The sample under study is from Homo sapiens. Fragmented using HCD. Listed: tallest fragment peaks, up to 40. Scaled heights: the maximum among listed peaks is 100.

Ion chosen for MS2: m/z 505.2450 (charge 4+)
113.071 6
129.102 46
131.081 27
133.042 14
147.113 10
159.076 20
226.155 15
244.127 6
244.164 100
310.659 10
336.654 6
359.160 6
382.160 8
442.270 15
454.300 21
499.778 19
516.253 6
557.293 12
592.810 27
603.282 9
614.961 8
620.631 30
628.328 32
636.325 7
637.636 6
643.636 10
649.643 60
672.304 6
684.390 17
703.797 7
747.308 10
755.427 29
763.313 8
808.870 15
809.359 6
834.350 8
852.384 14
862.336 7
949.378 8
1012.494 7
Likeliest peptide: ASSRNSC[Carbamidomethyl]AADDKATEPLPK
Probability correct: 0.99
Alternatives: none close
Modifications: carbamidomethylation on C7
Chemical formula: C81H136N26O32S
Monoisotopic mass: 2016.9535 Da
Mass error: -1.3 ppm
Intensity explained: 77%
Cleavages seen: 13 of 18
Residues whose order the peaks leave open: S3-N5, D11-K12, T14-E15, P16-L17
Annotated peaks:
| m/z | ion |
|---|---|
| 147.113 | y1 |
| 244.164 | y2 |
| 454.300 | y4 |
| 684.390 | y6 |
| 755.427 | y7 |
| 499.778 | y9(2+) |
| 557.293 | y10(2+) |
| 592.810 | y11(2+) |
| 628.328 | y12(2+) |
| 620.631 | y17(3+) |
| 649.643 | y18(3+) |
| 159.076 | b2 |
| 516.253 | b5 |
| 603.282 | b6 |
| 763.313 | b7 |
| 382.160 | b7(2+) |
| 834.350 | b8 |
| 129.102 | y1-H2O |
| 226.155 | y2-H2O |
| 131.081 | a2 |
| 244.127 | int. DK |
| 133.042 | Imm-C(cam) |